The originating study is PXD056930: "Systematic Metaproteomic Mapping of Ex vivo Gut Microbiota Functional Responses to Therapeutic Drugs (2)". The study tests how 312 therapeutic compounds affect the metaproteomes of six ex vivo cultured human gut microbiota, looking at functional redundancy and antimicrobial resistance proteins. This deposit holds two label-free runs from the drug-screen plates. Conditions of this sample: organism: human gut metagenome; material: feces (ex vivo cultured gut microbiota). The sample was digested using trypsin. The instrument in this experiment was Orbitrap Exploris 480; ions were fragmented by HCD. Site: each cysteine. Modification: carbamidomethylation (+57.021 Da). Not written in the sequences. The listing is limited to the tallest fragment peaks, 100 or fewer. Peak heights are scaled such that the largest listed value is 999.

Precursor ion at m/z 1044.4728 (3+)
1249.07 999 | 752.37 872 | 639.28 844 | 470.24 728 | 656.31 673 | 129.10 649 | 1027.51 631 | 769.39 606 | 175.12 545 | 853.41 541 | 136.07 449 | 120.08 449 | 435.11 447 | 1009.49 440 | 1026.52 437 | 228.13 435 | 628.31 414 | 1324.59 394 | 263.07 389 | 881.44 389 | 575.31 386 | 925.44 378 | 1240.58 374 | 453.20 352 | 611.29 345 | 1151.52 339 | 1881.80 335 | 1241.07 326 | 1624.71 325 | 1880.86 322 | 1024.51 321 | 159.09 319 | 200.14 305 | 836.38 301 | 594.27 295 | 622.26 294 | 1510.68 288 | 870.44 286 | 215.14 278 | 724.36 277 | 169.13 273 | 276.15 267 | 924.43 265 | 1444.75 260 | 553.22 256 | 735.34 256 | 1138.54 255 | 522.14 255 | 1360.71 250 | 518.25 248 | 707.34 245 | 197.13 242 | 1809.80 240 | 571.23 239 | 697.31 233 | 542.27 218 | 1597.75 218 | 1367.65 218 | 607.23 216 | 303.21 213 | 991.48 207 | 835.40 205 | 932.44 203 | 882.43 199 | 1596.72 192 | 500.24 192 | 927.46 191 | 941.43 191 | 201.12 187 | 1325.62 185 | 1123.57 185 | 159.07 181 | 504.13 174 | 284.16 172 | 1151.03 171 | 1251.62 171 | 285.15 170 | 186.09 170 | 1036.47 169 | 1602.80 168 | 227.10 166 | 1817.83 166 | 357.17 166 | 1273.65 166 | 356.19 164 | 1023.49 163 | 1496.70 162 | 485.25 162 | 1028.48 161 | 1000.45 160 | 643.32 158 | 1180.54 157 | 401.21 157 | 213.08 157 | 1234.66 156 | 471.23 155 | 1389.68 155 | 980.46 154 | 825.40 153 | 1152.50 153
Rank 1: M[Oxidation]DGDSLPVSSFVANANGEWEQGASAYEKR, 0.99
Chemical formula: C133H199N37O49S
Intensity explained: 29%
Bonds covered: 16 of 28
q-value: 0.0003
Measured neutral mass: 3130.397 Da
Identified fragments: 120.08 is imm. F; 136.07 is imm. Y; 159.09 is imm. W; 175.12 is y1; 263.07 is b2; 284.16 is internal PVS; 285.15 is internal VAN; 303.21 is y2; 356.19 is internal VANA; 435.11 is b4; 504.13 is b5-H2O; 522.14 is b5; 571.23 is b6-CH4SO; 881.44 is y8; 991.48 is y9-H2O; 1009.49 is y9; 1138.54 is y10; 1151.03 is y21²⁺; 1152.50 is b11; 1240.58 is y23-NH3²⁺; 1249.07 is y23²⁺; 1324.59 is y11; 1510.68 is y13; 1624.71 is y14; 1809.80 is y16; 1880.86 is y17